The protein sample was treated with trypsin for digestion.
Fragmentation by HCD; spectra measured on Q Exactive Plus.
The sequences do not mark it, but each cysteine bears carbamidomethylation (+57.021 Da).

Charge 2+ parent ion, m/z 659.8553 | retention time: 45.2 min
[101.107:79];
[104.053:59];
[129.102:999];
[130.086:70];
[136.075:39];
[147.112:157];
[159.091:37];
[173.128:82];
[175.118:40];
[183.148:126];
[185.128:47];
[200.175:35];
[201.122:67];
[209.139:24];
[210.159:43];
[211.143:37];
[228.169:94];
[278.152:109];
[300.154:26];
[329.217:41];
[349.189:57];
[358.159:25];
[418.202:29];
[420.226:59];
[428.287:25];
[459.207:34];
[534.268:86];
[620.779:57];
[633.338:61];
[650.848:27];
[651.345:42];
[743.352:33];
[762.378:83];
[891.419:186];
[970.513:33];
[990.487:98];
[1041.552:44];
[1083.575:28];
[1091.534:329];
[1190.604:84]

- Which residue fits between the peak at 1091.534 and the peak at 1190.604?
  The observed gap, 99.070, agrees with the residue mass of valine (V), 99.068.

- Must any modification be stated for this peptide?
  No.

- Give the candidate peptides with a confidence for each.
  * KVTVEEVNAAMK - confident, 99%

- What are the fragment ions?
  147.112 y1 | 278.152 y2 | 349.189 y3 | 420.226 y4 | 534.268 y5 | 633.338 y6 | 762.378 y7 | 891.419 y8 | 990.487 y9 | 1091.534 y10 | 1190.604 y11 | 228.169 b2 | 329.217 b3 | 428.287 b4 | 970.513 b9 | 1041.552 b10 | 129.102 y1-H2O | 130.086 y1-NH3 | 210.159 b2-H2O | 211.143 b2-NH3 | 101.107 a1 | 200.175 a2 | 650.848 prec-H2O++ | 651.345 prec-NH3++ | 173.128 internal VT-CO | 201.122 internal VT | 358.159 internal VEE | 459.207 internal TVEE | 104.053 imm M

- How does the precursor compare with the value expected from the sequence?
  Compared with the calculated m/z (659.8554), the error amounts to -0.1 ppm.

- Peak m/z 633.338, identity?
  The ion y6 accounts for m/z 633.338: the last 6 residues (VNAAMK), charge 1+.

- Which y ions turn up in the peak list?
  y1, y2, y3, y4, y5, y6, y7, y8, y9, y10 and y11.